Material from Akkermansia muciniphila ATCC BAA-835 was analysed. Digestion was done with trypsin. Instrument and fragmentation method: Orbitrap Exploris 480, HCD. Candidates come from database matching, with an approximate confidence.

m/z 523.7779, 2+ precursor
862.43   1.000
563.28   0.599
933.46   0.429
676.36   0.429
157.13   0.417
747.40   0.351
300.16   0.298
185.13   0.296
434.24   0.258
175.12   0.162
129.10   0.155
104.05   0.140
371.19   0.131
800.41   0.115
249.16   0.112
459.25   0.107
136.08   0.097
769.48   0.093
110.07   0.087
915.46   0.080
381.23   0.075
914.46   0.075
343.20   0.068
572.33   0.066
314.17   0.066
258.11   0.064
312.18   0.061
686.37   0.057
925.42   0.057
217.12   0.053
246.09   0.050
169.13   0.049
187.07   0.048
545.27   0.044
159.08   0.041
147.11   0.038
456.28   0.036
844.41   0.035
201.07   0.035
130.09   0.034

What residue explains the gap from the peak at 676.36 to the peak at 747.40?
The observed gap, 71.04, agrees with the residue mass of alanine (A), 71.04.

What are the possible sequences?
1. LADALESTAR (99%)

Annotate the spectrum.
157.13 a2+
159.08 int AD-CO
175.12 y1+
185.13 b2+
187.07 int AD
258.11 int ADA
300.16 b3+
314.17 int ALE
343.20 a4+
371.19 b4+
434.24 y4+
545.27 y5-H2O+
563.28 y5+
676.36 y6+
747.40 y7+
844.41 y8-H2O+
862.43 y8+
915.46 y9-H2O+
933.46 y9+